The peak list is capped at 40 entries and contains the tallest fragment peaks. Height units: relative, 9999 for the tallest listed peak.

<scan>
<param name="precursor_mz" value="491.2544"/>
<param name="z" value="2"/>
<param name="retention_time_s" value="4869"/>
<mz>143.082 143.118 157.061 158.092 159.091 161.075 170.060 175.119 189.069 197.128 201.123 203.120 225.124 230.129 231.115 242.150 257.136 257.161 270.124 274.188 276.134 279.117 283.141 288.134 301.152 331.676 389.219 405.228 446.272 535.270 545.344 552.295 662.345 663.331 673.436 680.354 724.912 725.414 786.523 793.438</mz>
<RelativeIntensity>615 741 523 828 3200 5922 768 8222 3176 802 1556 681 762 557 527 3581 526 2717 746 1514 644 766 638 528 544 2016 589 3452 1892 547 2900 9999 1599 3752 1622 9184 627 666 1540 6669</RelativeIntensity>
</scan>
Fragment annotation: 158.092 = y1-NH3, 161.075 = a2, 175.119 = y1, 189.069 = b2, 203.120 = MV-CO internal, 231.115 = MV internal, 242.150 = LQ internal, 257.161 = y2-NH3, 274.188 = y2, 276.134 = QF internal, 279.117 = FM internal, 389.219 = LQF internal, 405.228 = y3, 535.270 = y4-NH3, 552.295 = y4, 663.331 = y5-NH3, 680.354 = y5, 793.438 = y6
Rank 1: GMLQFMVR
Confidence in the match: 99%
Alternative assignments: none
Modified residues: none; Molecular formula: C43H72N12O10S2; Calculated mass: 980.4936 Da; Precursor mass error: +0.7 ppm; Bond coverage: 6 of 7; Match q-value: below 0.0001; Order taken from the database: G1-M2

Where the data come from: The sample under study is from Equus caballus. The sample was digested using trypsin. MS/MS fragmentation: HCD.